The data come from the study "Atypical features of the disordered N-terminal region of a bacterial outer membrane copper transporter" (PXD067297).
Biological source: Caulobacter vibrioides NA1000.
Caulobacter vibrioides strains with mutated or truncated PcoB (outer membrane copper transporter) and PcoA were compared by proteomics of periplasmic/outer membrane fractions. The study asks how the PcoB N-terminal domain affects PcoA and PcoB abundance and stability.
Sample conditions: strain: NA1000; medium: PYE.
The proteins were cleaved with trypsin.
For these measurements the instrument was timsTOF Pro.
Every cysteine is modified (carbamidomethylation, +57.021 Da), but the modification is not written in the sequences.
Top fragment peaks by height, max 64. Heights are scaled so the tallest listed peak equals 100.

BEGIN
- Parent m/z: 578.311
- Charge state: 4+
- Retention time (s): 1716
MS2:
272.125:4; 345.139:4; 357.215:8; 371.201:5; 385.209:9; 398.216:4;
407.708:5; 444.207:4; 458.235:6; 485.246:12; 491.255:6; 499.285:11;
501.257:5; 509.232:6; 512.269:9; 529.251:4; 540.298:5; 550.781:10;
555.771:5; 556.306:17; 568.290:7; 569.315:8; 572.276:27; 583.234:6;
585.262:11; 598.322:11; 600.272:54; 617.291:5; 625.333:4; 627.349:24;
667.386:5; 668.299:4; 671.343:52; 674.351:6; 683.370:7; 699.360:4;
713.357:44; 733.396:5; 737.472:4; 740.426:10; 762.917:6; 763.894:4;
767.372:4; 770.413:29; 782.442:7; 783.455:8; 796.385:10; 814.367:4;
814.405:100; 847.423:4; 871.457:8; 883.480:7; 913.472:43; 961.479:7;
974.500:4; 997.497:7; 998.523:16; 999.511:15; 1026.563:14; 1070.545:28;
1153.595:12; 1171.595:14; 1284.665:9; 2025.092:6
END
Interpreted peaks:
y3 +NHK: 398.216
y4 +S: 485.246
y5 +D: 600.272
y6 +I: 713.357
y7 +T: 814.405
y7++: 407.708
y8 +V: 913.472
y9 +I: 1026.563
y15++: 762.917
y20: 2025.092
y21+++ +A: 699.360
b9: 883.480
b14: 1284.665
y7-H2O: 796.385
y10-H2O++: 540.298
b8-NH3++: 385.209
b13-H2O++: 598.322
internal TADG: 345.139
ID: ITADGSIKPTTAGAIVTIDSNHK [99%]
Elemental formula: C99H168N28O35; Calculated mass: 2309.2227 Da; Bonds covered: 11 of 22; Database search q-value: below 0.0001; Source protein: Autotransporter protein (CCNA_00290, A0A0H3C5K7); Residues: 55-77; Species: Caulobacter vibrioides; Observed mass: 2309.215 Da
Further peaks fit a co-eluting peptide: GVDLVVNPGER (2+, m/z 577.81): b3 272.125, y4 458.235, y5 572.276, y6 671.343, y7 770.413, y9 998.523